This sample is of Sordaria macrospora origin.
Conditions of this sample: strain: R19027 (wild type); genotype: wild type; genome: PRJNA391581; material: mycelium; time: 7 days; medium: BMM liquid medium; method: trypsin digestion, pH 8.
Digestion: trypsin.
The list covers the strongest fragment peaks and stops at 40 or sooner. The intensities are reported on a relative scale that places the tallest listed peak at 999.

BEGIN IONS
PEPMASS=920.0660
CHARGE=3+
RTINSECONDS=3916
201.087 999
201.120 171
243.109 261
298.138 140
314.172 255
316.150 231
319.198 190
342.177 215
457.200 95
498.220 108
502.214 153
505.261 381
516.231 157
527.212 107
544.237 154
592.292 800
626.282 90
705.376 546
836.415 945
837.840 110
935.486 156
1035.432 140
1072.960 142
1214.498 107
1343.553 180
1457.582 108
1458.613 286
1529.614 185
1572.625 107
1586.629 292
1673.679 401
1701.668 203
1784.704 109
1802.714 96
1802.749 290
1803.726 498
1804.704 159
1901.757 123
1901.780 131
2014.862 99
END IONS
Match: AEISDVGNAVTDGADC(gsh)VMLSGETAK (0.90)
Mods: glutathionylation on C16
Theoretical neutral mass: 2757.1779 Da
Protein: Pyruvate kinase (SMACR_04927, A0A8S8ZME6)
Neutral mass: 2757.176 Da
Residues whose order the peaks leave open: A1-E2, S4-D5, V6-A9, G21-E22, T23-K25
Interpreted peaks: 319.20 (y3) | 505.26 (y5) | 592.29 (y6) | 705.38 (y7) | 836.42 (y8) | 935.49 (y9) | 1343.55 (y10) | 1458.61 (y11) | 1529.61 (y12) | 1586.63 (y13) | 1701.67 (y14) | 1802.71 (y15) | 1901.78 (y16) | 201.09 (b2) | 314.17 (b3) | 516.23 (b5) | 201.12 (y2-NH3) | 1784.70 (y15-H2O) | 1035.43 (y18-NH3++) | 1214.50 (y22-NH3++) | 498.22 (b5-H2O) | 243.11 (internal-GNA) | 298.14 (internal-ISD-H2O) | 316.15 (internal-ISD) | 342.18 (internal-VGNA)